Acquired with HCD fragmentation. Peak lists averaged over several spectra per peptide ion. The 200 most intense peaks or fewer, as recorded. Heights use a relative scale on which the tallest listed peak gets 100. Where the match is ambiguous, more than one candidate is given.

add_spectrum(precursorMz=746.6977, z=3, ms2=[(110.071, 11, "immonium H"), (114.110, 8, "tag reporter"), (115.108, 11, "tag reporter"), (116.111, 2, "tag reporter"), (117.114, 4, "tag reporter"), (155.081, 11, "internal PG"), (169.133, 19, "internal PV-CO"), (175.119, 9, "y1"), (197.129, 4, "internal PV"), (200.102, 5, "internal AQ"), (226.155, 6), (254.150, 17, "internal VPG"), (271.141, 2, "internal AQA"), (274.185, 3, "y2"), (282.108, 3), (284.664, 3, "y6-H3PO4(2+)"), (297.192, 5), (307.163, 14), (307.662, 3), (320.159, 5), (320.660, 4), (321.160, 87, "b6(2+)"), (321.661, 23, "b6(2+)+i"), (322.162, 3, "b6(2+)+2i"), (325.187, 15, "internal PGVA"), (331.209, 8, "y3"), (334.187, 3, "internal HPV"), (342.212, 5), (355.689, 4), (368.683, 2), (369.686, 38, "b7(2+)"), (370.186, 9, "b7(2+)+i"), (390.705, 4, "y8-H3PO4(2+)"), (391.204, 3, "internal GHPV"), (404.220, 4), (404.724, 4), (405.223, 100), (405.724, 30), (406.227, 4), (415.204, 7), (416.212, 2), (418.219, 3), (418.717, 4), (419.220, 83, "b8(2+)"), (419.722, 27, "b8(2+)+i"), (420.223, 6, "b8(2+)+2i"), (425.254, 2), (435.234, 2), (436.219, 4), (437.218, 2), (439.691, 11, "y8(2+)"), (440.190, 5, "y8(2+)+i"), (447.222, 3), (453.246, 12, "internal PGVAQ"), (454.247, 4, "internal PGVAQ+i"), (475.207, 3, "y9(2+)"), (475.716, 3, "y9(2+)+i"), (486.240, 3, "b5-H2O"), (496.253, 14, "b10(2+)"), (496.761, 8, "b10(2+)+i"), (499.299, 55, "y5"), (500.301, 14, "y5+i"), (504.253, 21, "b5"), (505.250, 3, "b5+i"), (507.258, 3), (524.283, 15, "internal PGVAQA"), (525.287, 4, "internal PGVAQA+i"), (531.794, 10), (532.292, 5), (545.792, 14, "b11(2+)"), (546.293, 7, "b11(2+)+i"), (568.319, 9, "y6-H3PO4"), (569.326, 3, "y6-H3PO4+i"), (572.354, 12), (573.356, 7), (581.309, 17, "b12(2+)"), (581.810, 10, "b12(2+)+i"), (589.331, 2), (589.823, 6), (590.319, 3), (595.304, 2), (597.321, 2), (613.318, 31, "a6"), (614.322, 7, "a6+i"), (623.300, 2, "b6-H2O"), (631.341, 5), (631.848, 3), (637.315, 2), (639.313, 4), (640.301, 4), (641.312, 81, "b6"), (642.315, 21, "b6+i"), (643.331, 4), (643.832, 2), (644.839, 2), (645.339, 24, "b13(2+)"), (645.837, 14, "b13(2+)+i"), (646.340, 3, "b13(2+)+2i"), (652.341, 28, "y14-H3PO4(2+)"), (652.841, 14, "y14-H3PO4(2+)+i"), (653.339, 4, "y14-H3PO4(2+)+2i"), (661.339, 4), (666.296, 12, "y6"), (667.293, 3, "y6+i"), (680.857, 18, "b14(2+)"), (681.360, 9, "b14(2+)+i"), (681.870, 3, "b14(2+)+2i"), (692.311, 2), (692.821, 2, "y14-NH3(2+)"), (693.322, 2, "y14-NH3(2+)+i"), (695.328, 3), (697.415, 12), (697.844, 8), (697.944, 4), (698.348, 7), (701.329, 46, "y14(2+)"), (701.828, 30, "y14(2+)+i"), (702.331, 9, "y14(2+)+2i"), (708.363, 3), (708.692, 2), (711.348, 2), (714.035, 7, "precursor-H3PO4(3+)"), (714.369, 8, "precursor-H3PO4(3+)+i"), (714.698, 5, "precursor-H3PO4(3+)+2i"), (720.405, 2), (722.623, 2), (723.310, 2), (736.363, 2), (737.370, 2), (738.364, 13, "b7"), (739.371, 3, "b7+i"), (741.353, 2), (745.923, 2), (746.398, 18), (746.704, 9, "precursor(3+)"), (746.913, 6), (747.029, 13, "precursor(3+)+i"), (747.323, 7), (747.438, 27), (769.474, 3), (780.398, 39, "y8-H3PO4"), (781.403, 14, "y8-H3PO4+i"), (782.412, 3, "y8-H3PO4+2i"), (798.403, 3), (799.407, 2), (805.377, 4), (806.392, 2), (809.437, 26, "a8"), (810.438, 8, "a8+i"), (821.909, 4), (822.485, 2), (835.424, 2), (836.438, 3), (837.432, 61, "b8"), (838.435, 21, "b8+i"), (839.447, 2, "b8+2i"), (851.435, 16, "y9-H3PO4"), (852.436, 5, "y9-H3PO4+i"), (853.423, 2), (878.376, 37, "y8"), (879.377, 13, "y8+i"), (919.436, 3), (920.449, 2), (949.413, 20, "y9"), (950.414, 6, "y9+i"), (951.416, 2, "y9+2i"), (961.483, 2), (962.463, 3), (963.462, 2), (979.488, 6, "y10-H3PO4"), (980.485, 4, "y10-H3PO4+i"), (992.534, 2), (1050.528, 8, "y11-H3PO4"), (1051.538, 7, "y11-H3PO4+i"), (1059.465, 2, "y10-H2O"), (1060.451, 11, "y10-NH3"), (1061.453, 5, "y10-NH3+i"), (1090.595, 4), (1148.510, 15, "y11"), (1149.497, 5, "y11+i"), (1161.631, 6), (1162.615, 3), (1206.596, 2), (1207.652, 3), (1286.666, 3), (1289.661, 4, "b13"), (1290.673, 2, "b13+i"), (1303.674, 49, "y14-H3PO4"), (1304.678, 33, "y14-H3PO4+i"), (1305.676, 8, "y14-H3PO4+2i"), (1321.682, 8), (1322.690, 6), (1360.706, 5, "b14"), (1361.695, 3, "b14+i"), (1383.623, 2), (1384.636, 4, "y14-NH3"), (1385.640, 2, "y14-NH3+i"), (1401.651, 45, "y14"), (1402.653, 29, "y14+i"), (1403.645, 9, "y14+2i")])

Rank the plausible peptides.
(itraq4)-GSGTGHPVPGVAQAPDS(ph)PAGVR 99%